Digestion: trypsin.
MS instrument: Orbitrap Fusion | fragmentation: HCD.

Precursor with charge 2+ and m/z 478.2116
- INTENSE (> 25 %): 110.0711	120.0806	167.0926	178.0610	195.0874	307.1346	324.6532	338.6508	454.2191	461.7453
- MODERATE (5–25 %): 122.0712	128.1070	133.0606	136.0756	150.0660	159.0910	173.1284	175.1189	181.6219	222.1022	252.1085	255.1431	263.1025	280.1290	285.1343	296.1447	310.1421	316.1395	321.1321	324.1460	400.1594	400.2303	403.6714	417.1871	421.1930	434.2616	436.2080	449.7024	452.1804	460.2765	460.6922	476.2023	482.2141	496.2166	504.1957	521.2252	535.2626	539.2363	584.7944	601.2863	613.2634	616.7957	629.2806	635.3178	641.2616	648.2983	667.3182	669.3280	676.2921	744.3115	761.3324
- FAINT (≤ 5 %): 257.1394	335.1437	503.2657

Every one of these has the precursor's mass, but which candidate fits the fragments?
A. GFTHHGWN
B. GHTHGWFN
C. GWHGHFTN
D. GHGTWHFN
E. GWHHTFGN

Candidate D. b and y ions matched to peaks: 3 for A, 7 for B, 2 for C, 10 for D and 3 for E.

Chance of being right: 0.99
Ions assigned:
195.0874 b2
120.0806 F immonium
167.0926 a2
110.0711 H immonium
338.6508 b6^2+
133.0606 y1
482.2141 int. HGTW
280.1290 y2
417.1871 y3
676.2921 b6
761.3324 y6
285.1343 int. HF
263.1025 y2-17
324.1460 int. WH
648.2983 a6
252.1085 b3
521.2252 b5-18
539.2363 b5
400.1594 y3-17
449.7024 y7^2+
159.0910 W immonium
744.3115 y6-17
257.1394 int. HF-28
335.1437 b4-18